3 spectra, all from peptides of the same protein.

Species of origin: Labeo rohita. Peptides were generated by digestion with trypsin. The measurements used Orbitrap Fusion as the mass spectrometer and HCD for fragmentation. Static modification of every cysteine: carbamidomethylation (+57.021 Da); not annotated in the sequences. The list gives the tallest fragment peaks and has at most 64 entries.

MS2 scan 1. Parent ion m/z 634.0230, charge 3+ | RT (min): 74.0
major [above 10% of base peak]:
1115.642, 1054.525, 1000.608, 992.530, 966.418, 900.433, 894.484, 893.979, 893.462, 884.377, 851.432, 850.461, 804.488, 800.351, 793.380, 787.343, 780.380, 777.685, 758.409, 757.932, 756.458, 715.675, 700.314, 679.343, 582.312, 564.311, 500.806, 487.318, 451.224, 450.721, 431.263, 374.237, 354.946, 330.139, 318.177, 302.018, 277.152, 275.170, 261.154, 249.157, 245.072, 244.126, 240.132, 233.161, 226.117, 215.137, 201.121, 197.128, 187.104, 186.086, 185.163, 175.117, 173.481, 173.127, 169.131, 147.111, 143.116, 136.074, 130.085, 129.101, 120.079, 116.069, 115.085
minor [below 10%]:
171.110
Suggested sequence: ISGQGVDKDPVGLFILNK (prob. 99%)
Ions assigned: 120.079: imm. F, 129.101: y1-H2O, 130.085: y1-NH3, 143.116: GL-CO internal, 147.111: y1, 169.131: PV-CO internal, 171.110: GL internal, 173.127: a2, 186.086: GQ internal, 197.128: PV internal, 201.121: b2, 240.132: b3-H2O, 244.126: y2-NH3, 261.154: y2, 318.177: GLF internal, 330.139: SGQG internal, 374.237: y3, 431.263: GLFI internal, 450.721: b9++, 451.224: b9++ iso1, 487.318: y4, 500.806: y9++, 757.932: y14++, 804.488: y7, 850.461: y16++, 893.979: y17++, 894.484: y17++ iso1, 900.433: b9, 1000.608: y9, 1115.642: y10

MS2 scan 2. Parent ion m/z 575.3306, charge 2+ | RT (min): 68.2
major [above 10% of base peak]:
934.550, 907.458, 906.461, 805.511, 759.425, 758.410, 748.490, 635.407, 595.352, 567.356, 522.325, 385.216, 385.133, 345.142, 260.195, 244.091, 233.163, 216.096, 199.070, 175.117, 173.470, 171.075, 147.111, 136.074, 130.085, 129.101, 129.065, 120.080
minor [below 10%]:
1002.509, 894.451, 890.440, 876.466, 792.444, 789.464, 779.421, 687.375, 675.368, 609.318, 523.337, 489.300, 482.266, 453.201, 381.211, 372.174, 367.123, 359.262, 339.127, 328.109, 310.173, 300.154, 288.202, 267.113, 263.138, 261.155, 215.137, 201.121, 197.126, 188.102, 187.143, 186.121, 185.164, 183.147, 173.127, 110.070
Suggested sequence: TNEGLLYVIK (prob. 99%)
Ions assigned: 129.101: y1-H2O, 130.085: y1-NH3, 136.074: imm. Y, 147.111: y1, 188.102: a2, 199.070: b2-NH3, 216.096: b2, 260.195: y2, 300.154: EGL internal, 328.109: b3-NH3, 359.262: y3, 385.133: b4-NH3, 489.300: LLYV internal, 522.325: y4, 635.407: y5, 748.490: y6, 805.511: y7, 934.550: y8
Probable co-eluting peptide: RVEPIYADGLIDAYK, charge 3, m/z 574.97; its peaks: 310.173: y2, 381.211: y3, 385.216: b3, 482.266: b4, 595.352: b5, 609.318: y5, 758.410: b6, 779.421: y7, 894.451: y8

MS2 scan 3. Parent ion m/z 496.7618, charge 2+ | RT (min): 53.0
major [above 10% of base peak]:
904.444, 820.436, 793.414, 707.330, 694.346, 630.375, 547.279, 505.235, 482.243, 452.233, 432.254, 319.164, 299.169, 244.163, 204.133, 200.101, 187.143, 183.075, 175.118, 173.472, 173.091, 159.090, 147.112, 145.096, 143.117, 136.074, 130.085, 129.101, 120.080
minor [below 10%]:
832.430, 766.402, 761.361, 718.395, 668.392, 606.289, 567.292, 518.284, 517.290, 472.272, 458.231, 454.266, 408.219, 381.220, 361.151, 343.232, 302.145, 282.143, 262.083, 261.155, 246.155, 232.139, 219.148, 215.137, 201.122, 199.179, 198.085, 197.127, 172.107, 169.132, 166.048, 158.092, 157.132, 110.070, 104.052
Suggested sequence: AQVFDLSGR (prob. 99%)
Ions assigned: 120.080: imm. F, 158.092: y1-NH3, 172.107: a2, 175.118: y1, 183.075: b2-NH3, 200.101: b2, 201.122: LS internal, 232.139: y2, 282.143: b3-NH3, 299.169: b3, 302.145: y3-NH3, 432.254: y4, 452.233: y8-H2O++, 547.279: y5, 694.346: y6, 793.414: y7, 904.444: y8-NH3

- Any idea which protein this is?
  Desmocollin-2-like isoform X1 (ROHU_028176, A0A498MCX3).

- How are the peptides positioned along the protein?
  ISGQGVDKDPVGLFILNK (165-182), AQVFDLSGR (205-213), TNEGLLYVIK (399-408).

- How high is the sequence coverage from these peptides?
  Out of 896 residues, 37; that is 4%.